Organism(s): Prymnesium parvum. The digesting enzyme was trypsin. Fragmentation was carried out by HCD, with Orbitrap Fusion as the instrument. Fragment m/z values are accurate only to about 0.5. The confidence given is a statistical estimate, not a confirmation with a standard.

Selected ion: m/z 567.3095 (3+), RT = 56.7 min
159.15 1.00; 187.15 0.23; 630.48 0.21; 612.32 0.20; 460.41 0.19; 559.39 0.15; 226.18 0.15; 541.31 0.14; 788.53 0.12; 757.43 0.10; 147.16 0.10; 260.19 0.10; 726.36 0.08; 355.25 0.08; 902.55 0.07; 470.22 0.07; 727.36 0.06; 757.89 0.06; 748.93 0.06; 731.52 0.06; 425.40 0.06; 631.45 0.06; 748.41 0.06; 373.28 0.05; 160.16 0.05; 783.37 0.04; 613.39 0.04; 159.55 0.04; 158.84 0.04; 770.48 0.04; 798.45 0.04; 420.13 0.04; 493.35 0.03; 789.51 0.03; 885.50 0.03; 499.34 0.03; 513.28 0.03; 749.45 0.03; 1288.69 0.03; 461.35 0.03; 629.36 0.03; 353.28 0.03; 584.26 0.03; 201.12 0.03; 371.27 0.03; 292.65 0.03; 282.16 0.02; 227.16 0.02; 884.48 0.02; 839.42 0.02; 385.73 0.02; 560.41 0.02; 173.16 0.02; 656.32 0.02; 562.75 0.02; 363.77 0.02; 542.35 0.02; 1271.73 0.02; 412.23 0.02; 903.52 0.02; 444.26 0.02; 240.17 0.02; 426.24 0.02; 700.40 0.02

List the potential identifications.
#1 SVPKEDAANGTAVSLIK: very high, 99%

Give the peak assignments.
147.16 (y1), 159.15 (a2), 187.15 (b2), 260.19 (y2), 373.28 (y3), 412.23 (b4), 460.41 (y4), 461.35 (y4 iso1), 541.31 (b5), 559.39 (y5), 560.41 (y5 iso1), 630.48 (y6), 631.45 (y6 iso1), 656.32 (b6), 731.52 (y7), 757.43 (y15^2+), 788.53 (y8), 789.51 (y8 iso1), 798.45 (b8), 885.50 (y9-NH3), 902.55 (y9), 903.52 (y9 iso1), 1288.69 (y13)